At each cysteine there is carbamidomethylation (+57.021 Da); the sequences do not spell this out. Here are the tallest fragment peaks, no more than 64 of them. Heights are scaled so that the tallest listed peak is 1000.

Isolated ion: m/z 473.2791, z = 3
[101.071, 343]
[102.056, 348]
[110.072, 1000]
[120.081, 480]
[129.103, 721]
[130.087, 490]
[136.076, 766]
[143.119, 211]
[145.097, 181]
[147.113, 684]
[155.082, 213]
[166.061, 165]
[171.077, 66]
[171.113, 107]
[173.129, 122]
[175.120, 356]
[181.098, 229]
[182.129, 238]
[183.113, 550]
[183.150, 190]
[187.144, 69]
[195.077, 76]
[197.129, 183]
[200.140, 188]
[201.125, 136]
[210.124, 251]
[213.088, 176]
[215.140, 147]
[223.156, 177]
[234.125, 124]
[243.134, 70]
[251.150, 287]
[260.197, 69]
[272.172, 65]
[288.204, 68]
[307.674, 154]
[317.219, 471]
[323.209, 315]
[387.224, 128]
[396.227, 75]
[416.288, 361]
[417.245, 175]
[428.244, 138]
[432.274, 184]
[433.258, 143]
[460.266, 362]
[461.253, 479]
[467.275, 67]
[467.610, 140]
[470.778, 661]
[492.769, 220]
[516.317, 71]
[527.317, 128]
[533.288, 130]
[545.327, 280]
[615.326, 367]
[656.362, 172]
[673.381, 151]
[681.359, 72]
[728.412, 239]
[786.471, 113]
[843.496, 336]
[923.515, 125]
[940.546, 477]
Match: QVIHPGLQEVGLK
Certainty: 99%
Calculated mass: 1416.8089 Da; Error: +4.6 ppm; Share of listed intensity explained: 66%; Bond coverage: 9 of 12; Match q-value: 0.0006; Protein's organism: Homo sapiens; Neutral mass: 1416.815 Da; Residues the ladder does not order: Q1-H4
Marked peaks: y1 = 147.113 | y2 = 260.197 | y3 = 317.219 | y4 = 416.288 | y5 = 545.327 | y6 = 673.381 | y7 = 786.471 | y8 = 843.496 | y9 = 940.546 | y9++ = 470.778 | y1-H2O = 129.103 | y1-NH3 = 130.087 | y5-H2O = 527.317 | y6-NH3 = 656.362 | y9-NH3 = 923.515 | b2-H2O = 210.124 | b3-H2O = 323.209 | b4-H2O = 460.266 | b4-NH3 = 461.253 | b6-NH3 = 615.326 | b6-H2O++ = 307.674 | b7-NH3 = 728.412 | b8-H2O++ = 428.244 | b9-H2O++ = 492.769 | a1 = 101.071 | a2 = 200.140 | parent-H2O+++ = 467.275 | int(GL-CO) = 143.119 | int(PG) = 155.082 | int(GL) = 171.113 | int(IH-CO) = 223.156 | int(IH) = 251.150 | int(PGLQ) = 396.227 | immonium E = 102.056 | immonium H = 110.072

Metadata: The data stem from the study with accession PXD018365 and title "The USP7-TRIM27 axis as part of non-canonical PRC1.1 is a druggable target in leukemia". The biological source of the sample is Homo sapiens. The study examines how the deubiquitinase USP7 and TRIM27 contribute to the non-canonical PRC1.1 Polycomb complex in leukemia cells. GFP-tagged Polycomb subunits or USP7 were pulled down from K562 nuclear extracts, and interactors were quantified label-free. Pull-downs compared USP7 inhibitor (P22077) treatment with DMSO vehicle. Conditions of this sample: strain: K562; genotype: expressing GFP-RING1B; treatment: vehicle (DMSO); extract: GFP-Trap pull-down. Proteolysis was carried out with trypsin. Instrument = Q Exactive; fragmentation = HCD.